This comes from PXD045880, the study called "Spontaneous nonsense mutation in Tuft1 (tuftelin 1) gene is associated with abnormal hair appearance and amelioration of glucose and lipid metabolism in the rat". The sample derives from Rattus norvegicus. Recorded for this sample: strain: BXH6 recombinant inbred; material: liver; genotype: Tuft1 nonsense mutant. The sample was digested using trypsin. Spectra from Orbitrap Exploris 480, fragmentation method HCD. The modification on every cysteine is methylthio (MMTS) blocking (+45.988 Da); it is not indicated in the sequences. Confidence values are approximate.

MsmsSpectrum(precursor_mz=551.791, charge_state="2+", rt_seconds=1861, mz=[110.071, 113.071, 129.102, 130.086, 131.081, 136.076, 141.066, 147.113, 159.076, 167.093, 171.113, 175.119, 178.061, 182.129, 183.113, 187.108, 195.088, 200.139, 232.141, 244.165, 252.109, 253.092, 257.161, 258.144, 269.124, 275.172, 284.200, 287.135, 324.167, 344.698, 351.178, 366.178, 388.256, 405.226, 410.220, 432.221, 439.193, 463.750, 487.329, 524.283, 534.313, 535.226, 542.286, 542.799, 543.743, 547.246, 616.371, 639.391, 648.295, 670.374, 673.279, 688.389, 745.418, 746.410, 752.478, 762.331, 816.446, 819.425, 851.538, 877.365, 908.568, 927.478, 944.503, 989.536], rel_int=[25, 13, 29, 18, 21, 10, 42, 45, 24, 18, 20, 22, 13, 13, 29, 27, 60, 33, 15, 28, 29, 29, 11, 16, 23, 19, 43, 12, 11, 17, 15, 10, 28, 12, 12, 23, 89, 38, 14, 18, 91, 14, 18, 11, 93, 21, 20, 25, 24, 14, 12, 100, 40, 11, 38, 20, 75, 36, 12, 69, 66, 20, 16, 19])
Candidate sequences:
1. GTQAEEVLQK [firm, 99%]
Chemical formula: C46H79N13O18
Calculated monoisotopic mass: 1101.5666 Da
Intensity explained: 26%
Bond coverage: 7 of 9
Stretches of unproven order: G1-T2, A4-E5
Peaks accounted for: 129.10 = y1-H2O+, 130.09 = y1-NH3+, 131.08 = a2+, 141.07 = b2-H2O+, 147.11 = y1+, 159.08 = b2+, 257.16 = y2-H2O+, 258.14 = y2-NH3+, 269.12 = b3-H2O+, 275.17 = y2+, 287.14 = b3+, 388.26 = y3+, 463.75 = y8-H2O++, 487.33 = y4+, 616.37 = y5+, 816.45 = y7+, 927.48 = y8-NH3+, 944.50 = y8+
Likely also present: IGIMPGHIHK (2+, m/z 551.81): 171.11 = b2+, 534.31 = y4+, 688.39 = y6+, 819.43 = y7+, 989.54 = y9+